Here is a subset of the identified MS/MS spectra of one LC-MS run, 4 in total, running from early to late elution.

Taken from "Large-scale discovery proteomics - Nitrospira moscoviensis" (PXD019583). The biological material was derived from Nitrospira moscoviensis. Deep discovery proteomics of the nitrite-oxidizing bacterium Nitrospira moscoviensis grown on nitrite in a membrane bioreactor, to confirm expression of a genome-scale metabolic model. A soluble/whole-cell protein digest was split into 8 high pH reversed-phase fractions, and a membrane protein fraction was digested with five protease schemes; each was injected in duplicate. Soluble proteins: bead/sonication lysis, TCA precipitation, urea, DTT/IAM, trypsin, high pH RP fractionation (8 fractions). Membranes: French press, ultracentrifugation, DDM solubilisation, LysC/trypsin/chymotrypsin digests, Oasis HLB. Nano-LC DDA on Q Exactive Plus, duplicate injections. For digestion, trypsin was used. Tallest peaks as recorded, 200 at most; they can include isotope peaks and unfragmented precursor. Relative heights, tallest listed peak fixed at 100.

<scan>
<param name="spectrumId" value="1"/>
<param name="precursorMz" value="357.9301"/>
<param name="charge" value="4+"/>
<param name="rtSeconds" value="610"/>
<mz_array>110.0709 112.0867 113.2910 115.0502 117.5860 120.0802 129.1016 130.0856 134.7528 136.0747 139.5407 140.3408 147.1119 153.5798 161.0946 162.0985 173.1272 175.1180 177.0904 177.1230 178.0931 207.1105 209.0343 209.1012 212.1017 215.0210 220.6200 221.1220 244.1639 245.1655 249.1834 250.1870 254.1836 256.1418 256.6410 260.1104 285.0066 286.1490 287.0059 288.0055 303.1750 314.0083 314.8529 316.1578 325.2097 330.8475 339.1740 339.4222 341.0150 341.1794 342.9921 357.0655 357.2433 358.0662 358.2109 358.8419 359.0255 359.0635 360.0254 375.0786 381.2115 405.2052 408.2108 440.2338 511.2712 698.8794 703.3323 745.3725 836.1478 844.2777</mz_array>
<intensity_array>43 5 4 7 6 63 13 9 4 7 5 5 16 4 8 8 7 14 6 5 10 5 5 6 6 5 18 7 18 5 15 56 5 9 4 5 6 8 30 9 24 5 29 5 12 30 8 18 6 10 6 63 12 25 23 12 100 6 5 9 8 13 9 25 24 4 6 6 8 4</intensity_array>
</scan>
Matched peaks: 110.07: imm. H, 112.09: imm. R-NH3, 115.05: b2, 120.08: imm. F, 175.12: y1, 220.62: y3^2, 221.12: y3^2 isotope, 256.14: y4^2, 256.64: y4^2 isotope, 286.15: y2-NH3, 303.18: y2, 405.21: y10^3, 440.23: y3, 511.27: y4, 745.37: y6
Sequences that fit:
* GGTNRPTSFAHQR, 99%
Mods: none | Explained intensity: 27% | Organism: Nitrospira moscoviensis

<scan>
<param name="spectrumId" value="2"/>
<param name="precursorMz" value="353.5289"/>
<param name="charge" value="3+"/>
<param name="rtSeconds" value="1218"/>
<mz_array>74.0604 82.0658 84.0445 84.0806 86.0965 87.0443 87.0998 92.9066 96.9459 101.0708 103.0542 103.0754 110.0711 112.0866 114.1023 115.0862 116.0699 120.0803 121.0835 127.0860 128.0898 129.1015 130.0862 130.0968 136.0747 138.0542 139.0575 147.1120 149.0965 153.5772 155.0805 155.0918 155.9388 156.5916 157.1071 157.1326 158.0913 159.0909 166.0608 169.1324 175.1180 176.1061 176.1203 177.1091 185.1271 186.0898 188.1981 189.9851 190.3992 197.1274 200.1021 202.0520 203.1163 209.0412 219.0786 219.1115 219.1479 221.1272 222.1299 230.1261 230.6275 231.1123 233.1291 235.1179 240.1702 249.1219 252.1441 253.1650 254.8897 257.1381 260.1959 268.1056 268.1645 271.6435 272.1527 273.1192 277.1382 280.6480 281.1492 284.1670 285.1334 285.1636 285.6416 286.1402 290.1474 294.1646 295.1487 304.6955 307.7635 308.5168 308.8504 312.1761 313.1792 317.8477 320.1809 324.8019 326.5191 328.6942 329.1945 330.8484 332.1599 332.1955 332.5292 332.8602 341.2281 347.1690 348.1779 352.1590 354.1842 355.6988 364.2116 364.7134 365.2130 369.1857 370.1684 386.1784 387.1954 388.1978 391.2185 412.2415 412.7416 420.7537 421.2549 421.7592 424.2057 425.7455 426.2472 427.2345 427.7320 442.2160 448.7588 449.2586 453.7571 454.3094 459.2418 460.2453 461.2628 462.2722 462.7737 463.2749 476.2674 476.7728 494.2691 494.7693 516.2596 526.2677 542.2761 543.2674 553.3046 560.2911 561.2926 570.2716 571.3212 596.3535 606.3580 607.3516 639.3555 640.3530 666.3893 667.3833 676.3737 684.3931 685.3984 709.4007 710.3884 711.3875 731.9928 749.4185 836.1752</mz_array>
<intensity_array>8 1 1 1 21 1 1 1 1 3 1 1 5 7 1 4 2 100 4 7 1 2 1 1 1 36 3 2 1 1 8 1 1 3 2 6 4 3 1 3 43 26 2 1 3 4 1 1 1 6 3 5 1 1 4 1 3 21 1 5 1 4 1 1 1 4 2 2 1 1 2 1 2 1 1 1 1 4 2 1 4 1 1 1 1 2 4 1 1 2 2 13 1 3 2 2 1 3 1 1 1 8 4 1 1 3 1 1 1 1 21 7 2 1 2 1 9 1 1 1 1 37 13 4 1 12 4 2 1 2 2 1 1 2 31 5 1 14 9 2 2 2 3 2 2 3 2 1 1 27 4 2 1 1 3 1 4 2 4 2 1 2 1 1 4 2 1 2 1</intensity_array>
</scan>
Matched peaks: 86.10: imm. L/I, 87.10: imm. L/I isotope, 112.09: imm. R-NH3, 155.08: b2-CH4SO, 157.11: y1-H2O, 158.09: y1-NH3, 175.12: y1, 176.12: y1 isotope, 219.08: b2, 268.16: b3-CH4SO, 272.15: y4^2, 273.12: y2-NH3, 290.15: y2, 320.18: y5-NH3^2, 328.69: y5^2, 329.19: y5^2 isotope, 332.16: b3, 332.20: parent-CH4SO^3, 332.53: parent-CH4SO^3 isotope, 332.86: parent-CH4SO^3 2nd isotope, 341.23: int ALR, 355.70: y6-NH3^2, 364.21: y6^2, 364.71: y6^2 isotope, 365.21: y6^2 2nd isotope, 369.19: y3-H2O, 370.17: y3-NH3, 387.20: y3, 388.20: y3 isotope, 412.24: y7-NH3^2, 412.74: y7-NH3^2 isotope, 420.75: y7^2, 421.25: y7^2 isotope, 421.76: y7^2 2nd isotope, 454.31: int LALR, 462.27: y8-CH4SO^2, 462.77: y8-CH4SO^2 isotope, 463.27: y8-CH4SO^2 2nd isotope, 494.27: y8^2, 494.77: y8^2 isotope, 526.27: y4-NH3, 639.36: y5-NH3, 640.35: y5-NH3 isotope, 709.40: y6-H2O, 710.39: y6-NH3, 711.39: y6-NH3 isotope
Sequences that fit:
* AM[Oxidation]LALRPDR, 99%
Mods: oxidation on M2 | Explained intensity: 35% | Organism: Nitrospira moscoviensis

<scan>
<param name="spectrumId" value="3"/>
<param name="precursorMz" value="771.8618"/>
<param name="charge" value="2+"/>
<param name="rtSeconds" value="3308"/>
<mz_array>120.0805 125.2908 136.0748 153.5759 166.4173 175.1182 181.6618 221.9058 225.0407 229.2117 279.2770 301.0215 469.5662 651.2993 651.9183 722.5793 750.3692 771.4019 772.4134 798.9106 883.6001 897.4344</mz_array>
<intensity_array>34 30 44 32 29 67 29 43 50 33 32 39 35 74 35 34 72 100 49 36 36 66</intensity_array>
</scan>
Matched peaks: 120.08: imm. F, 136.07: imm. Y, 175.12: y1, 651.30: y5, 750.37: y6, 897.43: y7
Sequences that fit:
* MTTGPSAFVSPEYR, 90%
Mods: none | Explained intensity: 36% | Organism: Nitrospira moscoviensis

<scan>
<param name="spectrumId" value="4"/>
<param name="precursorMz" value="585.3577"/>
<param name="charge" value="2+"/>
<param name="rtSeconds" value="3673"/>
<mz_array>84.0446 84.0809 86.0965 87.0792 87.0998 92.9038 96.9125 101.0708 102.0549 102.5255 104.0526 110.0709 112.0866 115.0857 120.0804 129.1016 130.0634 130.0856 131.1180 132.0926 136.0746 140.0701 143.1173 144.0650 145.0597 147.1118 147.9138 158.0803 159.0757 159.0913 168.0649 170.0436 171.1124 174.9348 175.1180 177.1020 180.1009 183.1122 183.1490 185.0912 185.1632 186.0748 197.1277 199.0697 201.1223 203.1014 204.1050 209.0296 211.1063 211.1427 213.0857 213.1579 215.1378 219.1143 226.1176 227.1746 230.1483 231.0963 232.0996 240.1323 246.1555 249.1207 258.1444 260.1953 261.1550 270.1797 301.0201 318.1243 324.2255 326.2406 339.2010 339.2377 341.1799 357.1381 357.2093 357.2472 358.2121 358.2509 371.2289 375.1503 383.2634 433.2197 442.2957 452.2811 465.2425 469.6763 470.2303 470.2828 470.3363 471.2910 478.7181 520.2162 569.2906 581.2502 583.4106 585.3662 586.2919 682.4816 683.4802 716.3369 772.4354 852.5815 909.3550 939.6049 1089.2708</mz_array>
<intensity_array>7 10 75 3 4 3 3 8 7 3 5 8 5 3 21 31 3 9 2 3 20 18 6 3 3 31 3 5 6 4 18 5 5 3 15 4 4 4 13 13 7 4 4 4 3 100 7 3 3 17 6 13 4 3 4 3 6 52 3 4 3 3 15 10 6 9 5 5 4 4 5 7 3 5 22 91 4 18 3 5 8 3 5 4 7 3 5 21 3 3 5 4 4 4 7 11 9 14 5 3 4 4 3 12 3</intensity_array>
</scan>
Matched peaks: 84.04: imm. E-H2O, 84.08: imm. K-NH3, 86.10: imm. L/I, 87.10: imm. L/I isotope, 102.05: imm. E, 129.10: y1-H2O, 130.09: y1-NH3, 143.12: int GI-CO, 145.06: int SG, 147.11: y1, 171.11: int GI, 183.15: int IP-CO, 185.16: int IV-CO, 203.10: a2, 204.11: a2 isotope, 211.14: int IP, 213.09: b2-H2O, 213.16: int IV, 227.17: int II, 231.10: b2, 232.10: b2 isotope, 240.13: int SGI-H2O, 258.14: int SGI, 260.20: y2, 270.18: int GIV, 318.12: b3, 324.23: int IIP, 326.24: int IVI, 339.24: y3-H2O, 357.14: b4-H2O, 357.21: int SGIV, 357.25: y3, 358.21: int SGIV isotope, 358.25: y3 isotope, 375.15: b4, 383.26: int GIVI, 470.23: b5-H2O, 470.34: y4, 569.29: b6-H2O, 583.41: y5, 682.48: y6, 683.48: y6 isotope, 852.58: y8, 939.60: y9
Sequences that fit:
* TESGIVIIPLK, 99%
Mods: none | Explained intensity: 65% | Organism: Nitrospira moscoviensis